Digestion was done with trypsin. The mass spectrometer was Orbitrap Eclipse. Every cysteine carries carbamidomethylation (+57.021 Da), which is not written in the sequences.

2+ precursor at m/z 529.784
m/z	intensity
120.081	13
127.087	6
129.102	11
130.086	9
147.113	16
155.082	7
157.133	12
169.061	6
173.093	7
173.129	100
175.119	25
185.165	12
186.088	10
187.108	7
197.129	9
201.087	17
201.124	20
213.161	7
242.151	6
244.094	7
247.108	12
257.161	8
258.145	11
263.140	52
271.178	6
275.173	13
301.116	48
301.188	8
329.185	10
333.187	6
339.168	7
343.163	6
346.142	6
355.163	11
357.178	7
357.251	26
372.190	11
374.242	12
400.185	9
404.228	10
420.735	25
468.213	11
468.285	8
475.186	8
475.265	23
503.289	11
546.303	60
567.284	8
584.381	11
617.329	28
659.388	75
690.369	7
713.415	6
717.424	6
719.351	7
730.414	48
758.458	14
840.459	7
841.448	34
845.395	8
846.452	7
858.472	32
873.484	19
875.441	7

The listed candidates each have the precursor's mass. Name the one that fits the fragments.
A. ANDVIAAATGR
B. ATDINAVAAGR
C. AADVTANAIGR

ANDVIAAATGR, option A. Matches (b and y ions) = 11 for A, 2 for B and 2 for C.

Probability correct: 99%
Matched peaks: 169.061: b2-NH3; 175.119: y1; 186.088: b2; 301.116: b3; 333.187: y3; 372.190: a4; 400.185: b4; 404.228: y4; 475.265: y5; 546.303: y6; 567.284: b6-NH3; 659.388: y7; 758.458: y8; 873.484: y9
Probably mixed in: SLQLNEVQK, 2+, precursor 529.80. Ions: 147.113: y1; 201.124: b2; 275.173: y2; 329.185: b3; 374.242: y3; 503.289: y4; 617.329: y5; 730.414: y6; 858.472: y7